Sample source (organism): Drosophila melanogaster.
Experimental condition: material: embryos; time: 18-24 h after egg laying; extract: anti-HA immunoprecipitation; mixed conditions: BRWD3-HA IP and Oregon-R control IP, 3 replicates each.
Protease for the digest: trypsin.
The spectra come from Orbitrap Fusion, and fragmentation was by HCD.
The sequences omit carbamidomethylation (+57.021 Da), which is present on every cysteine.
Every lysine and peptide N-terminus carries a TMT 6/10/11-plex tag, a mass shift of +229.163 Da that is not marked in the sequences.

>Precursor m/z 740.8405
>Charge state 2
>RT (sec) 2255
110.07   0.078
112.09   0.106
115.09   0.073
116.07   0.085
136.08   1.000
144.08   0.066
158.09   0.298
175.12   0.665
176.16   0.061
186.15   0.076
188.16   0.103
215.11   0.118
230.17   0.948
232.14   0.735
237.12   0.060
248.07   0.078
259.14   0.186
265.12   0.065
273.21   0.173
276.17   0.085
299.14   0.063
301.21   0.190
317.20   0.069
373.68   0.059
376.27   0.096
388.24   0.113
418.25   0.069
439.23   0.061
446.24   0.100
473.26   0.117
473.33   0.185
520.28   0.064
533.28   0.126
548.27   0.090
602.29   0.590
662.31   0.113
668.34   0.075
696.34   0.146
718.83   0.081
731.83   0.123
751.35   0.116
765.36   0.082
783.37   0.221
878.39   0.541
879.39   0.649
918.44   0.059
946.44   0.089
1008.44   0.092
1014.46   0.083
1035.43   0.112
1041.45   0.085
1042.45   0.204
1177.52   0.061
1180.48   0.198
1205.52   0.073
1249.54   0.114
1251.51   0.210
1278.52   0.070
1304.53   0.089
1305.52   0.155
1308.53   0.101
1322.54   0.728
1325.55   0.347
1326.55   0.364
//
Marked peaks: 136.08 immonium Y, 230.17 whole tag, 232.14 y2, 175.12 y1, 158.09 y1-NH3, 783.37 b5, 696.34 b4, 533.28 b3, 731.83 prec-H2O++, 215.11 y2-NH3, 1249.54 b9, 1035.43 y9, 112.09 immonium R-NH3, 446.24 b2, 946.44 b6, 765.36 b5-H2O, 668.34 a4, 418.25 a2, 317.20 b1, 918.44 a6
Shortlist: {"SESYSYTSDGR": "secure"}
Modified residues: only the fixed ones | Share of listed intensity explained: 42% | Bonds covered: 8 of 10 | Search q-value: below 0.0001